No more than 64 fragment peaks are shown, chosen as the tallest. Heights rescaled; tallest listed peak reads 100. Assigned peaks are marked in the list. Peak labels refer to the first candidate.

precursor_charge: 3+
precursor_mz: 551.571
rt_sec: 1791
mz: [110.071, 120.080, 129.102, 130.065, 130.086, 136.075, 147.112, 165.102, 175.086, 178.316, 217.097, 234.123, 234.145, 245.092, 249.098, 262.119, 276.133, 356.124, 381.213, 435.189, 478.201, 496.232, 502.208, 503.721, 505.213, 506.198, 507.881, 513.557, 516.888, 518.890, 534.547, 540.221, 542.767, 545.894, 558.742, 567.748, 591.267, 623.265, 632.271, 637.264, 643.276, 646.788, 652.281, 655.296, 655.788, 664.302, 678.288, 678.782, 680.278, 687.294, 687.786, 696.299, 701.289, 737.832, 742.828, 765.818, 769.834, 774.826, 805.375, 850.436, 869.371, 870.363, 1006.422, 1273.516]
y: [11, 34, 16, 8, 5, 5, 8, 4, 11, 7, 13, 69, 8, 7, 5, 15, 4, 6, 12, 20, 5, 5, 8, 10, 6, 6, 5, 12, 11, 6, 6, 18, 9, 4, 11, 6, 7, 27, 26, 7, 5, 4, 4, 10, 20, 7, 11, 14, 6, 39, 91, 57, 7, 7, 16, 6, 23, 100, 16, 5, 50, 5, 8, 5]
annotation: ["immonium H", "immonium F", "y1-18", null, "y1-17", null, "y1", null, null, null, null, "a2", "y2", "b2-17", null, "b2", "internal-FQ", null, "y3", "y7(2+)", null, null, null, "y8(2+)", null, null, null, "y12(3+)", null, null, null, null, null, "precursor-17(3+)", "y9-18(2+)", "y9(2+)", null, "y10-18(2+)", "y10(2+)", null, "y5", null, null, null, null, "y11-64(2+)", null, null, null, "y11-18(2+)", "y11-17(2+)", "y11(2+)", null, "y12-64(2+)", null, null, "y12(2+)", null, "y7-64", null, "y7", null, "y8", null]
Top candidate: NFQEQHPEM(+15.99)DFSK
Probability correct: 0.99
Modified residues: oxidation on M9
Calculated monoisotopic mass: 1651.6937 Da
Intensity explained: 62%
Backbone bonds with an ion: 10 of 12
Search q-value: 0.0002
Protein: Nuclear movement protein nudC (FGENESH: predicted gene_2.716, A0A0K3CER4)
Residues: 180-192
Protein's organism: Rhodotorula toruloides
Measured neutral mass: 1651.691 Da

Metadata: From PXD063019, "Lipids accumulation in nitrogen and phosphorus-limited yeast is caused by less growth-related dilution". The study covers Yarrowia lipolytica and Rhodotorula toruloides. Recorded for this sample: strain: IFO0880; material: cells; method: label-free data-dependent acquisition, Orbitrap Fusion Lumos. The protease here was trypsin. Which fragmentation method? HCD.